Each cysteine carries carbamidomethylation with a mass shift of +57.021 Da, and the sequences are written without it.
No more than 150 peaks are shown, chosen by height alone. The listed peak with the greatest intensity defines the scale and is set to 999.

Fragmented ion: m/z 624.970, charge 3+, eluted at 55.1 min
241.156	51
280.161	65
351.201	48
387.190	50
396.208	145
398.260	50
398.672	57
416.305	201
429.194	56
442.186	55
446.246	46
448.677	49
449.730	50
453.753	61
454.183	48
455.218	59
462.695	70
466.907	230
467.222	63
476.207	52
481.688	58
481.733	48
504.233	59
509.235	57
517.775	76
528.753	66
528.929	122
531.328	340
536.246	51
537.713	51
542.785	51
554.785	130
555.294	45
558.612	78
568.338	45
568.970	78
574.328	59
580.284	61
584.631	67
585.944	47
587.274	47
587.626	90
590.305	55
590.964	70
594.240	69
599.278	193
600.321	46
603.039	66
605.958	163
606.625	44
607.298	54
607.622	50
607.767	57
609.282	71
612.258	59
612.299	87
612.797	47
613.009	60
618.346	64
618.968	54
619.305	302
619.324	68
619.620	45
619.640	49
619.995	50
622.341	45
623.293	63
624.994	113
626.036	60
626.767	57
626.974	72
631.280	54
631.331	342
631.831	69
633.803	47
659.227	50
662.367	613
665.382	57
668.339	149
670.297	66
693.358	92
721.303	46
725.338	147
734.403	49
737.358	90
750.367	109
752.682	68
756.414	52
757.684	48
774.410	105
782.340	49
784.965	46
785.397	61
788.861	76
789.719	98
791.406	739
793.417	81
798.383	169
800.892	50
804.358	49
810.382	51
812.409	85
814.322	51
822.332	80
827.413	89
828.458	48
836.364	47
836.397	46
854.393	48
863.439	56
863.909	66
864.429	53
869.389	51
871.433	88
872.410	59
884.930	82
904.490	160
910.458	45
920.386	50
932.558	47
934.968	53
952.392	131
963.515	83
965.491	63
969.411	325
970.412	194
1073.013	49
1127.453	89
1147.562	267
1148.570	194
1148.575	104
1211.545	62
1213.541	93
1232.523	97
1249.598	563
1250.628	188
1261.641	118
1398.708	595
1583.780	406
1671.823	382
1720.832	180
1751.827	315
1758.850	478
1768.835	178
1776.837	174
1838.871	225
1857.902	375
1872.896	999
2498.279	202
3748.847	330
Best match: NSSWHLDELEMDKLR
Confidence: 99%
Modifications: none
Chemical formula: C80H125N23O27S
Calculated mass: 1871.8836 Da
Intensity explained: 38%
Bonds covered: 10 of 14
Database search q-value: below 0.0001
Explained peaks: y3+ at 416.305, y4+ at 531.328, y5+ at 662.367, y6+ at 791.406, y6++ at 396.208, y7+ at 904.490, y10+ at 1261.641, y10++ at 631.331, y11+ at 1398.708, y13+ at 1671.823, y13++ at 836.397, y14+ at 1758.850, b5+ at 612.258, b6+ at 725.338, b8+ at 969.411, b10+ at 1211.545, y13-H2O++ at 827.413, y14-NH3++ at 871.433, b5-H2O+ at 594.240, b8-NH3+ at 952.392, b8-H2O++ at 476.207, precursor-H2O+++ at 618.968, precursor-NH3+++ at 619.305, precursor+ at 1872.896, precursor-NH3+++ M+1 at 619.640, y10++ M+1 at 631.831, b8+ M+1 at 970.412

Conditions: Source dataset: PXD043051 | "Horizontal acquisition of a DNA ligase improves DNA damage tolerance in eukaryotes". Material from Adineta vaga was analysed. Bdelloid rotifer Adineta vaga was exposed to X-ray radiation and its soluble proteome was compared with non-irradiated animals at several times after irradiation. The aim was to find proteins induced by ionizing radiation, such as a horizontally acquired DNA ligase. Recorded for this sample: material: whole animal soluble protein extract. Proteins were cut into peptides with trypsin. Data acquired on timsTOF Pro.